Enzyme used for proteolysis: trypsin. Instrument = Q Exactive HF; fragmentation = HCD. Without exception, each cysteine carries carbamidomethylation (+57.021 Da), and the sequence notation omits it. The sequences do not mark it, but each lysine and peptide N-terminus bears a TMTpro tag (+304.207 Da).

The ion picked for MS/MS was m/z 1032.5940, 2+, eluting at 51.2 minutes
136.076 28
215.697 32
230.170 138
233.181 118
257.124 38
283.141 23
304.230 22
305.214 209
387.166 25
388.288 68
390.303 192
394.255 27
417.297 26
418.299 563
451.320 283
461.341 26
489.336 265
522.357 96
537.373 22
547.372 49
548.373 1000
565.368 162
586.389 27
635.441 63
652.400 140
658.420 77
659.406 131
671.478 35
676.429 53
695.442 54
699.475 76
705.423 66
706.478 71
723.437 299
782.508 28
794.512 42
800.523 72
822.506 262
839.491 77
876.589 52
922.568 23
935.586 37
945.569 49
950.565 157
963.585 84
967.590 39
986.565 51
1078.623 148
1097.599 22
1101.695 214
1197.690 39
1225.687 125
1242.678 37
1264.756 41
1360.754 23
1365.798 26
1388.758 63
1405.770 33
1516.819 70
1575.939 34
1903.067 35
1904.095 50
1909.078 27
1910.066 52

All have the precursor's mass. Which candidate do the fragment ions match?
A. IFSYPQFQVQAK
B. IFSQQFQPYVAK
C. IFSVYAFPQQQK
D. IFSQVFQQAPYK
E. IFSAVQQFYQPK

Chosen: E (IFSAVQQFYQPK).

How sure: confident
Marked peaks:
| m/z | ion |
|---|---|
| 136.076 | imm Y |
| 257.124 | int QQ |
| 305.214 | tag ion |
| 390.303 | a1 |
| 418.299 | b1 |
| 451.320 | y1 |
| 537.373 | a2 |
| 548.373 | y2 |
| 565.368 | b2 |
| 652.400 | b3 |
| 658.420 | y3-H2O |
| 659.406 | y3-NH3 |
| 676.429 | y3 |
| 695.442 | a4 |
| 705.423 | b4-H2O |
| 723.437 | b4 |
| 794.512 | a5 |
| 822.506 | b5 |
| 839.491 | y4 |
| 922.568 | a6 |
| 950.565 | b6 |
| 986.565 | y5 |
| 1078.623 | b7 |
| 1097.599 | y6-NH3 |
| 1197.690 | a8 |
| 1225.687 | b8 |
| 1242.678 | y7 |
| 1360.754 | a9 |
| 1388.758 | b9 |
| 1516.819 | b10 |